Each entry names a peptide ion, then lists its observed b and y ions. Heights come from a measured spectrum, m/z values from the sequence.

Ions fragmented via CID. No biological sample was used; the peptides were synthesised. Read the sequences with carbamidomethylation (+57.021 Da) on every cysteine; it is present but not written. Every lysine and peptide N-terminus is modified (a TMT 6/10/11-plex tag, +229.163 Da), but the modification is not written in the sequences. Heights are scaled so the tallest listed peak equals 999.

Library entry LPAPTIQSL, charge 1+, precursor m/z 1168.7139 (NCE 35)
[826.47, 999] y8
[658.38, 380] y6
[950.59, 340] b7
[822.53, 290] b6
[1037.62, 230] b8
[511.34, 220] b3
[709.44, 160] b5
[608.40, 110] b4
[440.31, 100] b2
[343.25, 50] b1
[460.28, 20] y4
[729.41, 20] y7

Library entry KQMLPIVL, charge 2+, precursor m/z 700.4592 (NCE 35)
[585.38, 999] b6^2
[634.91, 659] b7^2
[480.31, 410] b4^2
[959.61, 250] b4
[528.84, 230] b5^2
[587.43, 60] b1
[441.31, 50] y4
[846.53, 50] b3
[1169.75, 20] b6
[344.25, 10] y3
[715.49, 10] b2

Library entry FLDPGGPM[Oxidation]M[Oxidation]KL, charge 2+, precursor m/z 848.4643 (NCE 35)
[816.45, 999] b6
[605.35, 340] b3
[1091.58, 200] y8
[490.32, 20] b2
[783.43, 20] y4
[377.24, 10] b1
[782.92, 10] b10^2

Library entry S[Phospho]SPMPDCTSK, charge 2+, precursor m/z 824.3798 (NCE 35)
[724.39, 999] y4
[1164.56, 849] y8
[936.47, 809] y6
[712.29, 709] b4
[1251.59, 509] y9
[924.37, 500] b6
[397.17, 230] b1
[376.28, 170] y1
[1067.51, 160] y7
[581.25, 110] b3
[463.31, 100] y2
[484.20, 80] b2
[809.35, 80] b5
[564.36, 70] y3
[582.78, 60] y8^2
[468.74, 50] y6^2
[1084.40, 40] b7
[839.41, 30] y5
[534.26, 20] y7^2

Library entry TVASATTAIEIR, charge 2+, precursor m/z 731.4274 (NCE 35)
[1174.65, 999] b10
[288.20, 739] y2
[1032.57, 679] y10
[1131.64, 509] y11
[961.53, 450] y9
[501.32, 350] b3
[430.29, 340] b2
[331.22, 320] b1
[1045.61, 320] b9
[932.53, 280] b8
[588.36, 200] b4
[803.46, 200] y7
[659.39, 190] b5
[874.50, 170] y8
[1287.74, 150] b11
[861.49, 140] b7
[760.44, 130] b6
[402.23, 120] y7^2
[702.41, 120] y6
[530.33, 80] y4
[601.37, 60] y5
[417.25, 50] y3
[566.32, 10] y11^2

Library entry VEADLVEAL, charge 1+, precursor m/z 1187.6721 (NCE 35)
[985.54, 999] b7
[1056.58, 969] b8
[856.50, 849] b6
[644.35, 709] b4
[757.43, 589] b5
[458.28, 90] b2
[529.32, 60] b3

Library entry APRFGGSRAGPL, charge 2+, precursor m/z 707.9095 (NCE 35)
[529.81, 999] b8^2
[557.81, 899] y11^2
[642.36, 799] b11^2
[861.46, 719] y9
[301.21, 709] b1
[509.28, 340] y10^2
[593.84, 330] b10^2
[554.36, 260] b3
[714.39, 200] y8
[229.15, 160] y2
[1114.61, 160] y11
[565.33, 140] b9^2
[513.31, 130] y5
[657.37, 110] y7
[600.35, 80] y6
[902.50, 80] b7
[701.43, 70] b4
[286.18, 60] y3
[451.76, 60] b7^2
[758.45, 60] b5
[815.47, 60] b6
[1017.56, 40] y10
[300.68, 30] y6^2
[357.21, 20] y4
[398.26, 20] b2
[408.24, 20] b6^2
[1129.64, 20] b9
[1186.66, 20] b10
[1058.61, 10] b8

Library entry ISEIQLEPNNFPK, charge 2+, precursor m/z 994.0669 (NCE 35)
[945.54, 999] y6
[1042.60, 969] b7
[473.33, 470] y2
[800.47, 370] b5
[1514.81, 240] b11
[559.33, 230] b3
[672.41, 200] b4
[1074.58, 180] y7
[1187.66, 150] y8
[1315.72, 120] y9
[620.40, 90] y3
[1428.80, 90] y10
[1644.88, 90] y12
[1367.74, 80] b10
[343.25, 60] b1
[734.44, 60] y4
[376.28, 50] y1
[430.29, 40] b2
[1253.69, 40] b9
[848.48, 30] y5
[1139.65, 20] b8
[1557.85, 20] y11

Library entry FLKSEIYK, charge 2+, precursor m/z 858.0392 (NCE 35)
[1063.66, 999] b5
[670.40, 943] b7^2
[781.47, 921] y4
[868.50, 843] y5
[652.42, 833] y3
[1339.80, 833] b7
[539.34, 799] y2
[1176.74, 755] b6
[376.28, 677] y1
[1225.76, 588] y6
[1338.84, 566] y7
[847.58, 511] b3
[377.24, 444] b1
[532.33, 311] b5^2
[588.87, 300] b6^2
[613.38, 300] y6^2
[490.32, 200] b2
[934.61, 200] b4
[467.81, 11] b4^2